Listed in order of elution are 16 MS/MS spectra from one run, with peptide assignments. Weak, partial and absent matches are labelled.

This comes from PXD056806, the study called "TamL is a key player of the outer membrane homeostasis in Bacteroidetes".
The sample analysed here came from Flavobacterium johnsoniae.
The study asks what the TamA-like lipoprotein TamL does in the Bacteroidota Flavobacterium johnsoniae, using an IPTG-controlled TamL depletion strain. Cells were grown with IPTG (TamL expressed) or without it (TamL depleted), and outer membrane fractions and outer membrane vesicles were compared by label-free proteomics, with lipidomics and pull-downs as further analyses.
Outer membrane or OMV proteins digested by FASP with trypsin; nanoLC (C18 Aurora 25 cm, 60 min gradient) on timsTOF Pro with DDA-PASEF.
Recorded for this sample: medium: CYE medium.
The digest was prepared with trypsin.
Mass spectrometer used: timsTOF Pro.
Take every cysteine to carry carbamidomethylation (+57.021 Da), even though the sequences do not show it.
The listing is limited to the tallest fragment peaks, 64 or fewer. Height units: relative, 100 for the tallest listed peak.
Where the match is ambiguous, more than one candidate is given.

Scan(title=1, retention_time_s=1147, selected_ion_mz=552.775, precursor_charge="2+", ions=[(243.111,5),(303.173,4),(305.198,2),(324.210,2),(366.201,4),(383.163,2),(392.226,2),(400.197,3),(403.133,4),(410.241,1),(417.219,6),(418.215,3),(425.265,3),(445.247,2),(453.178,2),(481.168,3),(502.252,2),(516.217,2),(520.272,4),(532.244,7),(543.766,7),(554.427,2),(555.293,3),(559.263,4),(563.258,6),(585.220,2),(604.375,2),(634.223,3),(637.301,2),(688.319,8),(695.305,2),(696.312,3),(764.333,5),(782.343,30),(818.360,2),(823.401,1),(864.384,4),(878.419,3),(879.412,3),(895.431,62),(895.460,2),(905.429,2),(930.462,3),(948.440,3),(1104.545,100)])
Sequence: unidentified

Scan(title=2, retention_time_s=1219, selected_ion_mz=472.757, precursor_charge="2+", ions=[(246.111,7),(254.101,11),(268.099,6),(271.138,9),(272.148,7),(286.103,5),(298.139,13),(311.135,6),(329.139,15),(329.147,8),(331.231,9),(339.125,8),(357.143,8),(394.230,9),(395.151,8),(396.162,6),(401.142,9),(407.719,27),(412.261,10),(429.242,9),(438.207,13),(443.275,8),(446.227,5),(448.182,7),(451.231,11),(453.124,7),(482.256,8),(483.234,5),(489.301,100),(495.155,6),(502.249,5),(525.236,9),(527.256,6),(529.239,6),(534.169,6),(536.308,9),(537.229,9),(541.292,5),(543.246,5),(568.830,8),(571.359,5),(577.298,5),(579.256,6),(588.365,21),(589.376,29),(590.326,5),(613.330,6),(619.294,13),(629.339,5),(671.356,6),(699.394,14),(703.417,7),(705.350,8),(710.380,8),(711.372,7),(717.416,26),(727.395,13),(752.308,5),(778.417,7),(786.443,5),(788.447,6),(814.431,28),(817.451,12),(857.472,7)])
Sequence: SAS[-18.0106]EVSALAK (prob. 0.65); alternatively SASE[-18.0106]VSALAK (prob. 0.15); alternatively S[-18.0106]ASEVSALAK (prob. 0.05)
The peaks do not settle the modification site.
Peak assignments (top candidate): {"298.139": "int. S[-18.0106]EV", "329.147": "a4", "331.231": "y3", "339.125": "b4-H2O", "357.143": "b4", "429.242": "y9++", "438.207": "b5-H2O", "489.301": "y5", "525.236": "b6-H2O", "543.246": "b6", "588.365": "y6", "699.394": "y7-H2O", "717.416": "y7", "786.443": "y8", "857.472": "y9"}

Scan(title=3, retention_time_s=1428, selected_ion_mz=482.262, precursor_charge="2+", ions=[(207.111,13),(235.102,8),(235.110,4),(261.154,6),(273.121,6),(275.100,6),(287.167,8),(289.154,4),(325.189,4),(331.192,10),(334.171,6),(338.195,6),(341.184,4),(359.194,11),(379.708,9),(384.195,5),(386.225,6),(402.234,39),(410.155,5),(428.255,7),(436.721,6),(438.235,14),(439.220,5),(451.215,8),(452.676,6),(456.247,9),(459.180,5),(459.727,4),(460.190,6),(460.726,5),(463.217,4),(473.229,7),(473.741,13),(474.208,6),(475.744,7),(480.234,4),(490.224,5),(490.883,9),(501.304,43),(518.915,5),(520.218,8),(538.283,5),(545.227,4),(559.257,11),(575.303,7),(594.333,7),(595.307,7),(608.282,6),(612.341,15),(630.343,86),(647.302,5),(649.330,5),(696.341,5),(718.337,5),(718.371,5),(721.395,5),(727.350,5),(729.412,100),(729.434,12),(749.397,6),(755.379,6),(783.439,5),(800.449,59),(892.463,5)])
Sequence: YAVEVAT[-18.0106]TK (prob. 0.45); alternatively YAVEVATT[-18.0106]K (prob. 0.45)
The peaks do not settle the modification site.
Peak assignments (top candidate): {"207.111": "a2", "235.110": "b2", "331.192": "y3", "334.171": "b3", "402.234": "y4", "463.217": "b4", "473.741": "precursor-NH3++", "501.304": "y5", "612.341": "y6-H2O", "630.343": "y6", "729.412": "y7", "800.449": "y8"}

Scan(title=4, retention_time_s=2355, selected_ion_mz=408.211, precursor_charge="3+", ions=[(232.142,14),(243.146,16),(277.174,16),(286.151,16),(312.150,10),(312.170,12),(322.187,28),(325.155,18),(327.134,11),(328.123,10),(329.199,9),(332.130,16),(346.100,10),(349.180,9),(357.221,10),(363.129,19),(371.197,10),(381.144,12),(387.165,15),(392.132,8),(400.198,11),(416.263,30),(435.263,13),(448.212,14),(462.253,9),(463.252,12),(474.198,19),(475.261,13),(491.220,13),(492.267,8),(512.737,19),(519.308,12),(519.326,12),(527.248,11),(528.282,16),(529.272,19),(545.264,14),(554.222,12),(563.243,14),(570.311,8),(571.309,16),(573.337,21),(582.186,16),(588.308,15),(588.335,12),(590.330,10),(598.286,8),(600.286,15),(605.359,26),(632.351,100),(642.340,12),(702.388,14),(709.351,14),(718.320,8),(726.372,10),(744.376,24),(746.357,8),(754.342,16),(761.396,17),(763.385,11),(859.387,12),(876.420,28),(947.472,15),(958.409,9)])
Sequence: FKADENT[-18.0106]IFR (prob. 0.80); alternatively FKADE[-18.0106]NTIFR (prob. 0.05)
The peaks do not settle the modification site.
Peak assignments (top candidate): {"322.187": "y2", "329.199": "b3-H2O", "435.263": "y3", "529.272": "y9-H2O++", "632.351": "y5", "744.376": "y6-NH3", "761.396": "y6", "859.387": "y7-NH3", "876.420": "y7", "947.472": "y8"}

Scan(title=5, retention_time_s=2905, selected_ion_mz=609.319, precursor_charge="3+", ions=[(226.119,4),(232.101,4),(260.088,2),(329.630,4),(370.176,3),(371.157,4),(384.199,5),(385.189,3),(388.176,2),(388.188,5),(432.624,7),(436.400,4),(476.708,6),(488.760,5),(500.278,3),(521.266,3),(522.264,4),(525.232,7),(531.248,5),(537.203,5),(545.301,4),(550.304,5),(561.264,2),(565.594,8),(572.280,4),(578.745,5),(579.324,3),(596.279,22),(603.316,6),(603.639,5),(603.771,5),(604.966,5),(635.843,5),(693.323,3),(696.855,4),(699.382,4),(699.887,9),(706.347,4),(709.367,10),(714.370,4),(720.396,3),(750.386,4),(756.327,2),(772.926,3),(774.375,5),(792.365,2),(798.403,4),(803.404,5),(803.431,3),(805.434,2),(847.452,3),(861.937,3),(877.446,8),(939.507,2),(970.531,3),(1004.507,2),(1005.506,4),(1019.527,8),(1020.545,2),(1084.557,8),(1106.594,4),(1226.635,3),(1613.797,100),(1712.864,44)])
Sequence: IVGETGGKDFIIAHPSAN (prob. 0.99)
Mods: none
Monoisotopic mass: 1824.9370 Da
Order taken from the database: G3-E4, G6-K8, D9-F10, A13-H14, P15-A17
Peak assignments: {"370.176": "y4-H2O", "371.157": "y4-NH3", "388.188": "y4", "500.278": "b5", "596.279": "y6", "603.316": "precursor-H2O+++", "603.639": "precursor-NH3+++", "709.367": "y7", "714.370": "y14++", "798.403": "y16-H2O++", "805.434": "y8-NH3", "847.452": "b17++", "1004.507": "b10", "1084.557": "y10", "1613.797": "y16", "1712.864": "y17"}

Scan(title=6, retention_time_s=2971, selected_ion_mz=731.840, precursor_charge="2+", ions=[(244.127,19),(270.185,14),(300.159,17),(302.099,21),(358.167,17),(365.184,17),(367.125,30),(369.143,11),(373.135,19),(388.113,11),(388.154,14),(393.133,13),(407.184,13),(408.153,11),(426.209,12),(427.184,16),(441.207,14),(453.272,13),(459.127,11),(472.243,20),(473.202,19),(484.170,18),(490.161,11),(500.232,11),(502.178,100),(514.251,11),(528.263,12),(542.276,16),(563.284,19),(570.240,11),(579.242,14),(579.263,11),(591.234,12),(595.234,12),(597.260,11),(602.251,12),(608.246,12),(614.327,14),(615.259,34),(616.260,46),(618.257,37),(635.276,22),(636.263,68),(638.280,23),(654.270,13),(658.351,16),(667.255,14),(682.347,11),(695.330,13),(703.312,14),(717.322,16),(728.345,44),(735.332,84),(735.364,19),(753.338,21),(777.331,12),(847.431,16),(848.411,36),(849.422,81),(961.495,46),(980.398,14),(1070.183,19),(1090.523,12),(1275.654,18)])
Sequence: DADAEIIVGGN[-17.0265]YDK (prob. 0.70)
Peak assignments: {"244.127": "y2-H2O", "302.099": "b3", "373.135": "b4", "472.243": "y9-H2O++", "484.170": "b5-H2O", "502.178": "b5", "579.242": "y5", "597.260": "b6-H2O", "615.259": "b6", "618.257": "y6-H2O", "636.263": "y6", "717.322": "y7-H2O", "728.345": "b7", "735.332": "y7", "848.411": "y8", "961.495": "y9", "1090.523": "y10"}

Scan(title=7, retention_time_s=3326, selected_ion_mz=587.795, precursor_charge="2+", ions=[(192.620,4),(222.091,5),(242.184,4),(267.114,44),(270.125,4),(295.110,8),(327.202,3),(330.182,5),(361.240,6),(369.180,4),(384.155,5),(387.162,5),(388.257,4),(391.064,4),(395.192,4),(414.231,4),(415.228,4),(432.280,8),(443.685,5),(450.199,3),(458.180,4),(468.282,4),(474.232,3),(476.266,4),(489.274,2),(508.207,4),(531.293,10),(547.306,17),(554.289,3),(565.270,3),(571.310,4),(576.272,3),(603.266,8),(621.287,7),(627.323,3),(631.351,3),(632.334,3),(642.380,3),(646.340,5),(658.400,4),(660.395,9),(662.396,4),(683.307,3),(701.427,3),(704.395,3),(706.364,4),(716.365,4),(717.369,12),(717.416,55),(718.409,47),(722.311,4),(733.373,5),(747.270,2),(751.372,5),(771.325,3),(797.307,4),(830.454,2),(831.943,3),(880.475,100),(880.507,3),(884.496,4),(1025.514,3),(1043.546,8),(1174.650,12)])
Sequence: MYYGIDATIK (prob. 0.99)
Mods: none
Monoisotopic mass: 1173.5740 Da
Order taken from the database: T8-K10
Peak assignments: {"242.184": "y2-H2O", "267.114": "a2", "295.110": "b2", "361.240": "y3", "384.155": "int. YYG", "432.280": "y4", "458.180": "b3", "547.306": "y5", "642.380": "y6-H2O", "660.395": "y6", "717.416": "y7", "880.475": "y8", "1025.514": "y9-H2O", "1043.546": "y9"}

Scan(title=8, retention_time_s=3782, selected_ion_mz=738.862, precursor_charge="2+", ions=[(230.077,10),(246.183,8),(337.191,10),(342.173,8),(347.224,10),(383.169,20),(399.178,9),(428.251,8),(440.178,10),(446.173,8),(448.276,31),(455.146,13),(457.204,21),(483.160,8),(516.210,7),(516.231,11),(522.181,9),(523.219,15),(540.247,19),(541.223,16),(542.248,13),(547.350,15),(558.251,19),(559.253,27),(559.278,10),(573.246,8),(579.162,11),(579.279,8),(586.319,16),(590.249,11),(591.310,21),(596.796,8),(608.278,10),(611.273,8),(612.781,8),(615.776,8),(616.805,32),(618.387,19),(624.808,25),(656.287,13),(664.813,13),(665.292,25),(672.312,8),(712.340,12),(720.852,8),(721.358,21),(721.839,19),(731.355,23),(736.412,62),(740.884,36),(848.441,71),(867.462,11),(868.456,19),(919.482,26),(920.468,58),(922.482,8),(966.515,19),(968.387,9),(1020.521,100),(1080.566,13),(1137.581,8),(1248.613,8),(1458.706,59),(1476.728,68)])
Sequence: LDNNTADDAVTTVK (prob. 0.99)
Mods: none
Monoisotopic mass: 1475.7104 Da
Order taken from the database: L1-D2, V13-K14
Peak assignments: {"246.183": "y2", "347.224": "y3", "440.178": "b4-NH3", "448.276": "y4", "457.204": "b4", "540.247": "b5-H2O", "541.223": "b5-NH3", "547.350": "y5", "558.251": "b5", "559.278": "y11-NH3++", "611.273": "b6-H2O", "618.387": "y6", "624.808": "y12++", "848.441": "y8", "919.482": "y9", "1020.521": "y10", "1248.613": "y12", "1476.728": "precursor"}

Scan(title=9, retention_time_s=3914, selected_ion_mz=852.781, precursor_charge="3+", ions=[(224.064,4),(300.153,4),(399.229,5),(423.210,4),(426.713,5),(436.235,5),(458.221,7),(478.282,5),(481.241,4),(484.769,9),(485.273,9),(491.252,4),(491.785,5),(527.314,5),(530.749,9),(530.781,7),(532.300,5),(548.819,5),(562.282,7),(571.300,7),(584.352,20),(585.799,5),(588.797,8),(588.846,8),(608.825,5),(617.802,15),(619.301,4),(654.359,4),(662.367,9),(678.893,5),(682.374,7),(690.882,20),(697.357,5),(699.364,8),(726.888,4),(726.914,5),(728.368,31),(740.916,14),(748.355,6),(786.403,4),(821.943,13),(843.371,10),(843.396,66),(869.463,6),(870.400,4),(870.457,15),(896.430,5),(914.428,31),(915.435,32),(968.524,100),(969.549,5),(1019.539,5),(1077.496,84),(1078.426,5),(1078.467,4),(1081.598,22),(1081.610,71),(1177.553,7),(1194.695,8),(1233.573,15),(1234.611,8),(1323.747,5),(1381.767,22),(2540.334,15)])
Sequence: RNTLVNGGGVILEGVYADGT[-18.0106]PNTTR (prob. 0.55); alternatively RNTLVNGGGVILEGVYADGTPNT[-18.0106]TR (prob. 0.15); alternatively RNTLVNGGGVILEGVYADGTPNTT[-18.0106]R (prob. 0.15)
The peaks do not settle the modification site.
Peak assignments (top candidate): {"300.153": "int. LEG", "426.713": "b9-NH3++", "484.769": "b10++", "485.273": "b10++ iso1", "491.252": "y4", "530.749": "y10-NH3++", "532.300": "b11-H2O++", "584.352": "b5", "588.797": "y11++", "588.846": "b12-H2O++", "662.367": "b13++", "682.374": "b14-NH3++", "690.882": "b14++", "728.368": "y7", "786.403": "y15-NH3++", "821.943": "b16++", "843.396": "y8", "869.463": "b9", "896.430": "y9-H2O", "914.428": "y9", "915.435": "y9 iso1", "968.524": "b10", "1077.496": "y10", "1081.610": "b11", "1194.695": "b12", "1233.573": "y12", "1323.747": "b13"}

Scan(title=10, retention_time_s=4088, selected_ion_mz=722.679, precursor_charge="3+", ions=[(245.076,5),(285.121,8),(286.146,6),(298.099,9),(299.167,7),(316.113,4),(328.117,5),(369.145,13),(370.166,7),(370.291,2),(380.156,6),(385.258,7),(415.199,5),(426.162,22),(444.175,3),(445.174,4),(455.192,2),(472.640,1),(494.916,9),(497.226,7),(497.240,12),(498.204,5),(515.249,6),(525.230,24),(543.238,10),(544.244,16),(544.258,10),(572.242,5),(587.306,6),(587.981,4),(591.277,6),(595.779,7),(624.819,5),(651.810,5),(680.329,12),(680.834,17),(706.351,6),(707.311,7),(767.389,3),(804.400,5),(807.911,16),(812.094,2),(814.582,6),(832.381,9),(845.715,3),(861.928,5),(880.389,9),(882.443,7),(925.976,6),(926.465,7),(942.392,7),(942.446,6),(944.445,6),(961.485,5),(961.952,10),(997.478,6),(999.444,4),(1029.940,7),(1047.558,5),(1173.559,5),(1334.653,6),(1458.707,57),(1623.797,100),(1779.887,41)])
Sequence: EDAAGVPDAPSHFQHTAGLVF (prob. 0.90)
Mods: none
Monoisotopic mass: 2165.0178 Da
Order taken from the database: E1-D2, P7-D8, A9-F21
Peak assignments: {"245.076": "b2", "298.099": "b3-H2O", "316.113": "b3", "369.145": "b4-H2O", "426.162": "b5-H2O", "444.175": "b5", "515.249": "a6", "525.230": "b6-H2O", "543.238": "b6", "706.351": "y13++", "861.928": "y16++", "925.976": "y18++", "942.446": "b19-H2O++", "961.485": "y19++", "1623.797": "y15", "1779.887": "y17"}

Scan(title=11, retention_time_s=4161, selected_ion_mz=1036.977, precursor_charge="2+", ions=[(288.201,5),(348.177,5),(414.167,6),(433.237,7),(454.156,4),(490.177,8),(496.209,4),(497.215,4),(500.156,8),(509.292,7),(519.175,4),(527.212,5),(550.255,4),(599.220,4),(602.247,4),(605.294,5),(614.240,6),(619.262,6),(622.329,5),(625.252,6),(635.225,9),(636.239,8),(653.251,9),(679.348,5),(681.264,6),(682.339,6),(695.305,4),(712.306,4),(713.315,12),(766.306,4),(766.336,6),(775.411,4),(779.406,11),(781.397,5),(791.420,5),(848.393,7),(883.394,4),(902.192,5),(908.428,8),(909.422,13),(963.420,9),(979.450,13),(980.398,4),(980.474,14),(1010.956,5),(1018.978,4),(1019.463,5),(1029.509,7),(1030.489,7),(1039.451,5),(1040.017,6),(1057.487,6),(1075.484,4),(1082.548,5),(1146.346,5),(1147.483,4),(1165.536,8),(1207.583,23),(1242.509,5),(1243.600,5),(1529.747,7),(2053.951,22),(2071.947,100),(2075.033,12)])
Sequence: EESSGYIVDLANDGNGYIR as its M+1 isotope (prob. 0.65)
Peak assignments: {"288.201": "y2", "490.177": "b5", "605.294": "y5-NH3", "622.329": "y5", "635.225": "b6-H2O", "653.251": "b6", "679.348": "y6", "766.336": "b7", "908.428": "y8", "979.450": "y9", "1075.484": "b10-H2O", "1207.583": "y11", "2071.947": "precursor"}

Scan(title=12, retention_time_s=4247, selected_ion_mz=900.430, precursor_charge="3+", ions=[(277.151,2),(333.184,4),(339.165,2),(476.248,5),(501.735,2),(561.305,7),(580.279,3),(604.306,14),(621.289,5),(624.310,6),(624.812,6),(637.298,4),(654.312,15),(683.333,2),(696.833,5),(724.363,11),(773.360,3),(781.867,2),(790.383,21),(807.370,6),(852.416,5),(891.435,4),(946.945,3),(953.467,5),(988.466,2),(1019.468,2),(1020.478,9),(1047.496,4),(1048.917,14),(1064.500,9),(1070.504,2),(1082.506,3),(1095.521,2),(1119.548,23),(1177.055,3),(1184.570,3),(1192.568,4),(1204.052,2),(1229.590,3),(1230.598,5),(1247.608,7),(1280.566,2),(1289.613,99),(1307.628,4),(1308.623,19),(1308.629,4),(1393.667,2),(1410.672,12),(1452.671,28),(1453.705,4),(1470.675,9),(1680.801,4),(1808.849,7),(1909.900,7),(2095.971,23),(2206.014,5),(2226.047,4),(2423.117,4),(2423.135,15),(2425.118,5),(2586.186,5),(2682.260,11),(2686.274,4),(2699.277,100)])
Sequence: unassigned

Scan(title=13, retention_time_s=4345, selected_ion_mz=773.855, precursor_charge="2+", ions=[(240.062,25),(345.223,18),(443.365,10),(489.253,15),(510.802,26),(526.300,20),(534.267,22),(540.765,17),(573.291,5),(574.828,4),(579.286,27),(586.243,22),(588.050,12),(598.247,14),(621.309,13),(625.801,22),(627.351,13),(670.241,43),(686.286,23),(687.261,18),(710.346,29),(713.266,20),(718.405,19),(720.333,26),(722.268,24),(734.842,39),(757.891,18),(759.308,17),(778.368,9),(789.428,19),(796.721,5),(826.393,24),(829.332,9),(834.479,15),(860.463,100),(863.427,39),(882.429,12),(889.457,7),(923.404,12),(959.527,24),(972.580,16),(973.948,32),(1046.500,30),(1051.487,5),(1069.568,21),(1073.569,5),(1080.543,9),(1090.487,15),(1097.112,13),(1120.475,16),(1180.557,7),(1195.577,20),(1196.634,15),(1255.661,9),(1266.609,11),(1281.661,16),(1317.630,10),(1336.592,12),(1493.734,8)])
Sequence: GDDEGNVAAQ[+0.9840]LMGIR (prob. 0.70)
Peak assignments: {"345.223": "y3", "621.309": "y12-H2O++", "670.241": "b7-NH3", "687.261": "b7", "718.405": "y6", "789.428": "y7", "829.332": "b9", "860.463": "y8", "959.527": "y9", "1073.569": "y10"}

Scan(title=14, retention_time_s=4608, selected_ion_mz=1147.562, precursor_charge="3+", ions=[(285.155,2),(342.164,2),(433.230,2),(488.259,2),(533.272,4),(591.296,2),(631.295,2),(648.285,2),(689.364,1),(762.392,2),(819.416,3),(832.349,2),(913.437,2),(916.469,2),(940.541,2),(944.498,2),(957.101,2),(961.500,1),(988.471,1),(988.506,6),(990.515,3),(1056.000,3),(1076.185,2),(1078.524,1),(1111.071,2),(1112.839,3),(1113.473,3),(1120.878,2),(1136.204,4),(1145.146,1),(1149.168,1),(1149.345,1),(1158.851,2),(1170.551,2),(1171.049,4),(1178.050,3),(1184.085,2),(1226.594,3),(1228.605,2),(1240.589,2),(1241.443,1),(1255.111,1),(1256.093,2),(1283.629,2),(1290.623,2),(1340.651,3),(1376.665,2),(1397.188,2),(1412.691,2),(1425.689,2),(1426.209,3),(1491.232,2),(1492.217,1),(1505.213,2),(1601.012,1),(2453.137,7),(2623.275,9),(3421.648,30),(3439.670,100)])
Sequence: NVAFTDILSDGSSENKFADVNN[+0.9840]IGLEVETNAR (prob. 0.45); alternatively NVAFTDILSDGSSENKFADVN[+0.9840]NIGLEVETNAR (prob. 0.35)
The peaks do not settle the modification site.
Peak assignments (top candidate): {"285.155": "b3", "533.272": "b5", "689.364": "y6", "913.437": "b17++", "961.500": "b9", "988.506": "y9", "1056.000": "b20++", "1170.551": "b22++", "1171.049": "b22++ iso1", "1240.589": "y23++", "1340.651": "y25++", "1376.665": "b26++", "1397.188": "y26++", "1412.691": "y13-NH3", "1426.209": "b27++", "1505.213": "y28++", "2453.137": "b23", "2623.275": "b25"}

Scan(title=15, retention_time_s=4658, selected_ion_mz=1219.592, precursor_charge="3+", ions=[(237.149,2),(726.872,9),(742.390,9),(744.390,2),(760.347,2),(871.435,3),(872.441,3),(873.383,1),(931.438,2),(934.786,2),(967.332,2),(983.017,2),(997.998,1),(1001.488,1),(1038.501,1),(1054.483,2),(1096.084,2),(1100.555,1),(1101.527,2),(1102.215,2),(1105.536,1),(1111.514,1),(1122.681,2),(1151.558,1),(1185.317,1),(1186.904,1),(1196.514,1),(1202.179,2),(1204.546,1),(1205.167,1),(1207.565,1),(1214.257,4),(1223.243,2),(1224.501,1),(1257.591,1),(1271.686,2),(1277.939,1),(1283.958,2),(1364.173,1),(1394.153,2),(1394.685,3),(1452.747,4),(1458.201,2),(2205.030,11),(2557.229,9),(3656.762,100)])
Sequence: MGMPIETQIDMPKEEFEVVPAALTQEPNIENR (prob. 0.60)
Peak assignments: {"726.872": "y13++", "742.390": "y6", "760.347": "b7", "871.435": "y7", "872.441": "y7 iso1", "1001.488": "b9", "1100.555": "y9", "1151.558": "b20++", "1452.747": "y13", "1458.201": "b26++", "2205.030": "b19", "2557.229": "b23"}

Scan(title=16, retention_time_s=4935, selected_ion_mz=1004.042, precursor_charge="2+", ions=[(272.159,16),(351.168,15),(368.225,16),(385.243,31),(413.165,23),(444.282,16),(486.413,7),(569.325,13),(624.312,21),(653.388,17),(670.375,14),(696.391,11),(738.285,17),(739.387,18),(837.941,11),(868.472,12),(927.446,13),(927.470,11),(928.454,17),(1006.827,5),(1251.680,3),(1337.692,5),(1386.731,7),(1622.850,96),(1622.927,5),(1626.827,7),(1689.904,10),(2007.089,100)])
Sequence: TGILPSTSPLIVTDFFGNK (prob. 0.90)
Mods: none
Monoisotopic mass: 2006.0724 Da
Order taken from the database: T1-I3, P5-S6, S8-I11, V12-F16, G17-K19
Peak assignments: {"272.159": "b3", "385.243": "b4", "569.325": "b6", "670.375": "b7", "739.387": "b8-H2O", "868.472": "y16++", "927.446": "y8", "1337.692": "y12", "1622.850": "y15", "1689.904": "b16"}